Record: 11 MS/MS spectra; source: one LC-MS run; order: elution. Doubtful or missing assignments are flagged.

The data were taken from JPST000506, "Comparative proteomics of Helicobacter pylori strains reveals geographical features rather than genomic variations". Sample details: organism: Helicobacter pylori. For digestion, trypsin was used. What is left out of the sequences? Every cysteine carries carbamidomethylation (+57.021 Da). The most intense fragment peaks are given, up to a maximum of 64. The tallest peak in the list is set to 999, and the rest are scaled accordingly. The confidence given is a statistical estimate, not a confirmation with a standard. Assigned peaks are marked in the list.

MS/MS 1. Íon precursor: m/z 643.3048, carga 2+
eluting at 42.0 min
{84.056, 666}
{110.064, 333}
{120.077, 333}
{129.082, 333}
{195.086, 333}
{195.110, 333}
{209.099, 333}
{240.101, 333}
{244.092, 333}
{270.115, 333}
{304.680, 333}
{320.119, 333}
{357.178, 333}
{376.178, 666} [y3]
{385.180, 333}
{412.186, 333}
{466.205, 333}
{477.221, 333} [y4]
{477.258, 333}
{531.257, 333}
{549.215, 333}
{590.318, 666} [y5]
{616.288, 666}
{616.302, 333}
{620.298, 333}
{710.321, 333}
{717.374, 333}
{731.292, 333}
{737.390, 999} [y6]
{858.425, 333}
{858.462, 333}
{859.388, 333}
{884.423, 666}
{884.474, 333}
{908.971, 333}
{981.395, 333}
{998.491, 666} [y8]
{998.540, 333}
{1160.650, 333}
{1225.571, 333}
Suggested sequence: ASENFFITNDK
Conf.: 99%

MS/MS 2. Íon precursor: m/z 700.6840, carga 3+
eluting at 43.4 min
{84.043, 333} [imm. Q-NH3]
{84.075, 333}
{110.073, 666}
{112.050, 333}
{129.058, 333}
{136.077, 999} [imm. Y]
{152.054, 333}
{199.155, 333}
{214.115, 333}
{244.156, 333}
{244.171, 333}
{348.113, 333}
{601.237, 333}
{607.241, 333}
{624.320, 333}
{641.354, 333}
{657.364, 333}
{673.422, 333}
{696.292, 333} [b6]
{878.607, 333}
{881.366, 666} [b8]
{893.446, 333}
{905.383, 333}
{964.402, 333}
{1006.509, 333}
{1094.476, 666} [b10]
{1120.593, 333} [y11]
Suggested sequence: DKSDYSGQVNLGYSGITAPK
Conf.: 60%

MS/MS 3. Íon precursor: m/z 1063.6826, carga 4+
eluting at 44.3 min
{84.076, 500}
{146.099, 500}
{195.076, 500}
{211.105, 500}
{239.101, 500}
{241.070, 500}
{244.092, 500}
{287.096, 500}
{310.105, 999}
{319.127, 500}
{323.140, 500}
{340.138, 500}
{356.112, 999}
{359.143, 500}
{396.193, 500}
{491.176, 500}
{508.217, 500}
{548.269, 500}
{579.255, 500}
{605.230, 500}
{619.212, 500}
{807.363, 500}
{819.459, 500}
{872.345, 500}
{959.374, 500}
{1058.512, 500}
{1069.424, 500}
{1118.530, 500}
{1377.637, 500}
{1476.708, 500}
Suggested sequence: unidentified

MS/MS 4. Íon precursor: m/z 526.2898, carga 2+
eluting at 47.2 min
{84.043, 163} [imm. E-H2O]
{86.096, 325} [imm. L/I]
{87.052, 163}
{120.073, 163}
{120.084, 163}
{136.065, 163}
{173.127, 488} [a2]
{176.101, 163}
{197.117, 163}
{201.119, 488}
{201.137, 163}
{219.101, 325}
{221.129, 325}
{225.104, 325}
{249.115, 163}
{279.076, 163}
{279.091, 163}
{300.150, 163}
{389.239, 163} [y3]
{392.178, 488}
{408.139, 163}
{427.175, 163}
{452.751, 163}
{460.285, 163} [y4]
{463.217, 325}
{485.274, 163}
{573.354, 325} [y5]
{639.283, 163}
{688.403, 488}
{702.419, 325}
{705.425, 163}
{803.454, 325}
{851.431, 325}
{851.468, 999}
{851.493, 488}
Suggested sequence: SIYDIALEK
Conf.: 35%
Also possible: YEVSALELK 15%
Different peptides fit this precursor.

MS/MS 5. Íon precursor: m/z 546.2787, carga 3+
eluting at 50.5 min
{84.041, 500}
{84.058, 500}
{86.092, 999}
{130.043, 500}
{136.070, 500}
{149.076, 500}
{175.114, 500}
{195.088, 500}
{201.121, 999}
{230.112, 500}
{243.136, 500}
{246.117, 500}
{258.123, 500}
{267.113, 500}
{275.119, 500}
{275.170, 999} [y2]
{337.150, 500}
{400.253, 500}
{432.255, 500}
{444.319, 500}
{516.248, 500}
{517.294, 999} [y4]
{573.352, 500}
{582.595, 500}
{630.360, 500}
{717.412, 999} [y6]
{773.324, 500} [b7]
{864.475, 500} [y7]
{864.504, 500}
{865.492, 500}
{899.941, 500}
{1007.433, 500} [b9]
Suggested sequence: GEIETNEFSLIEQK
Conf.: 90%

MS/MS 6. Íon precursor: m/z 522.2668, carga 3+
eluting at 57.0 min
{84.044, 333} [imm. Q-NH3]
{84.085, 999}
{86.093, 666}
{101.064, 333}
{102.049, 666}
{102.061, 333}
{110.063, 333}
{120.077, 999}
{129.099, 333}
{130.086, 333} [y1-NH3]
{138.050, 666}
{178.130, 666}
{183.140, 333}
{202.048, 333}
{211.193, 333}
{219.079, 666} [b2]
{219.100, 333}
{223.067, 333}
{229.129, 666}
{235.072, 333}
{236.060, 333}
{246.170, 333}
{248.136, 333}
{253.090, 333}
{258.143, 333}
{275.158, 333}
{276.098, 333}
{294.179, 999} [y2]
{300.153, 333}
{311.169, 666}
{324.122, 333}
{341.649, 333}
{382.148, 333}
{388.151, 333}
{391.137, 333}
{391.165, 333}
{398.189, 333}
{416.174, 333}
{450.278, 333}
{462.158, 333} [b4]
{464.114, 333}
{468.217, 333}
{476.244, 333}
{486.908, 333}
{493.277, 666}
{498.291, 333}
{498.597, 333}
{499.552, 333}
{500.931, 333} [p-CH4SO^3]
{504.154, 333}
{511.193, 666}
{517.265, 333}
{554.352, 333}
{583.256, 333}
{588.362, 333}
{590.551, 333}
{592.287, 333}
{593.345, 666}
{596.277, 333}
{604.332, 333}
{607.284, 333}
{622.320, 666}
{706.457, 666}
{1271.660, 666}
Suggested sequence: AM[Oxidation]QDFHLIALDFK
Conf.: 90%

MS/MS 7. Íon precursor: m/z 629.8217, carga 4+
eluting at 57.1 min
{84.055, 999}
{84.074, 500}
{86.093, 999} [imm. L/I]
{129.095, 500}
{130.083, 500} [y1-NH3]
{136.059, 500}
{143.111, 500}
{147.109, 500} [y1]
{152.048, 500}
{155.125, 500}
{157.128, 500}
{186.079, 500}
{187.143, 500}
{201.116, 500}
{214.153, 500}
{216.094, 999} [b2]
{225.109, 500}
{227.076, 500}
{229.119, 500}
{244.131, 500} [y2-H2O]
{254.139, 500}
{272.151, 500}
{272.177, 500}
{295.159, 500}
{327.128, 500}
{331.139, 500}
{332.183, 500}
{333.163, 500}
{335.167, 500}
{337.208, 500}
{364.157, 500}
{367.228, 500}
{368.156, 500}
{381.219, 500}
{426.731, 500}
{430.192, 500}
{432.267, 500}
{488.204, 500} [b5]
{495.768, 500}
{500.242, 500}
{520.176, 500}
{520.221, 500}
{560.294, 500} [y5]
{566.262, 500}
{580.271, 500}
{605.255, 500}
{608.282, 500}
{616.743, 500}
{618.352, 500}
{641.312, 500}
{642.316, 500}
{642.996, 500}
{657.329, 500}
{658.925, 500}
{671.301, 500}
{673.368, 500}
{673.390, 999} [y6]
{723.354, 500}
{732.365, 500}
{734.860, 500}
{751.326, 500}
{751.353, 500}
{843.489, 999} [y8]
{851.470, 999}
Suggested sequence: SQANSLGQAIANTNDGMGIIQVADK
Conf.: 60%

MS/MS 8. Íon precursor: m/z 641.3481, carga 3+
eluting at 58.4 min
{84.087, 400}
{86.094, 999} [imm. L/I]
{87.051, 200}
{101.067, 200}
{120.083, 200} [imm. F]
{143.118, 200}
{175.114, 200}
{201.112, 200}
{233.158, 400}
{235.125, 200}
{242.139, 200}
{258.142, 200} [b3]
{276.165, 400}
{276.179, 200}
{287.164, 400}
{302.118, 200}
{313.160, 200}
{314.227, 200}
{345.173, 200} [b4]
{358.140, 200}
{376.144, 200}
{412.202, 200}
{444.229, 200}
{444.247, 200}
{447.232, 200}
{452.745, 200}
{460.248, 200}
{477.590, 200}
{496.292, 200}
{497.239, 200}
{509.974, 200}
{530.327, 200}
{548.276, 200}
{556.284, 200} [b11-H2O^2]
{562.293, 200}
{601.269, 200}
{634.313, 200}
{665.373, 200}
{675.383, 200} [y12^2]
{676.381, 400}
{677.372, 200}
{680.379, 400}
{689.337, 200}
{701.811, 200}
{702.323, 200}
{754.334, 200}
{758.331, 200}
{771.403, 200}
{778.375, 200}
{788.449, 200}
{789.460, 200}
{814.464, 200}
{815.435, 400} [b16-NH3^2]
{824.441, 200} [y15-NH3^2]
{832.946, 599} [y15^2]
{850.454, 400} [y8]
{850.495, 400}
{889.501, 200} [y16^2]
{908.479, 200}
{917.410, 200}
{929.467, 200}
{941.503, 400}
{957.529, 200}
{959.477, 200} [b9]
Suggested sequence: SGISLDRETLGLGSFIEK
Conf.: 90%

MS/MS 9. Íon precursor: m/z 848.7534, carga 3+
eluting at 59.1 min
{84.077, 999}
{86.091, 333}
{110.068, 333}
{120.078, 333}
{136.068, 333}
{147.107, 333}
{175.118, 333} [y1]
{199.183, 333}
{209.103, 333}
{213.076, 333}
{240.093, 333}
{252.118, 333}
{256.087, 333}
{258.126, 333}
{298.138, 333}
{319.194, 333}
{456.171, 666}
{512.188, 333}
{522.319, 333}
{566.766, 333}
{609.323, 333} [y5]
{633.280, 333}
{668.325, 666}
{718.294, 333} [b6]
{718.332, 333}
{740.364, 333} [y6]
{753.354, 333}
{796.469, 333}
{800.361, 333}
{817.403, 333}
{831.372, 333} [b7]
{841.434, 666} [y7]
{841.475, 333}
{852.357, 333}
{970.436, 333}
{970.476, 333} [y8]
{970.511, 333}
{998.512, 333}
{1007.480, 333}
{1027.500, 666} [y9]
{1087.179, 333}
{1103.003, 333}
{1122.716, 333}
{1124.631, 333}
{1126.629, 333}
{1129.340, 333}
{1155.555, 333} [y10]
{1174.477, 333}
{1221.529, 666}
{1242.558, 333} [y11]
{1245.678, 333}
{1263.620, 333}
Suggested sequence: YPDNEVLIVTTGSQGETMSALYR
Conf.: 90%

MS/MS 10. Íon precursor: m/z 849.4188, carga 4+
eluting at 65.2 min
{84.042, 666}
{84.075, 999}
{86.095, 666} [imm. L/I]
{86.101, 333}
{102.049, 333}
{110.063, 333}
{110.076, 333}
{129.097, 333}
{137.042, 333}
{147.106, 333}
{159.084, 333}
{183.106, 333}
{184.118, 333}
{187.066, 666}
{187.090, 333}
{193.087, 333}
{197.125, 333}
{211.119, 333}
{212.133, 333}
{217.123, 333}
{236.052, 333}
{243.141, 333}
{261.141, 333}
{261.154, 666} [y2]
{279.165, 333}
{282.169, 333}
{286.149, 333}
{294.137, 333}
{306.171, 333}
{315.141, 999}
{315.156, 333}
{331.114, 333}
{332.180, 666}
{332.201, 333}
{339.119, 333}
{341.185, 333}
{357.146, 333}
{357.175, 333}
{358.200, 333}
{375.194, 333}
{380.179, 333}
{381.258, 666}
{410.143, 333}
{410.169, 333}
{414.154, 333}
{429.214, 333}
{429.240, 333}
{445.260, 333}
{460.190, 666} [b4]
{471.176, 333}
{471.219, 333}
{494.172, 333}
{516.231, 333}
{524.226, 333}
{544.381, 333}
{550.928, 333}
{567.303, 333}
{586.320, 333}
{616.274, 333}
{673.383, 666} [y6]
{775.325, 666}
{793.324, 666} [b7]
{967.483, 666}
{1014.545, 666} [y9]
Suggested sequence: GELCGEFPLAVWQTGSGTQTNM[Oxidation]NLNEVIANK
Conf.: 60%

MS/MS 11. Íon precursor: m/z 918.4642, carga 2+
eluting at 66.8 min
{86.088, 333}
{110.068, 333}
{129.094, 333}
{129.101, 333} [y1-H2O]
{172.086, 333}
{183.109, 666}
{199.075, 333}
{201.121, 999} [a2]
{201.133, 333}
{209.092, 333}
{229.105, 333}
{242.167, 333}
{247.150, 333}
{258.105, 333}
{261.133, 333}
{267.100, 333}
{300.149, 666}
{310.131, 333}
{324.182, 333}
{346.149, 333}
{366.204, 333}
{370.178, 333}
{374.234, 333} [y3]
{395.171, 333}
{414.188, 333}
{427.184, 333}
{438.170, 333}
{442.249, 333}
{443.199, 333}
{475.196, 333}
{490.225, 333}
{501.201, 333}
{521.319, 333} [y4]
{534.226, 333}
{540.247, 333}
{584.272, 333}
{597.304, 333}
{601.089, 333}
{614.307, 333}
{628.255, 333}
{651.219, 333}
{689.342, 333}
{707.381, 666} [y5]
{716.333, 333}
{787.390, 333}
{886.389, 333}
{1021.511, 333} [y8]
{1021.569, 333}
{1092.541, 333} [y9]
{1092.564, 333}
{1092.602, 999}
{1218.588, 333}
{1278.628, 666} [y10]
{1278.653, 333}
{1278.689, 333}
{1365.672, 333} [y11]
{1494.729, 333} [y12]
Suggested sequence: EVLESWANAEWFLNK
Conf.: 99%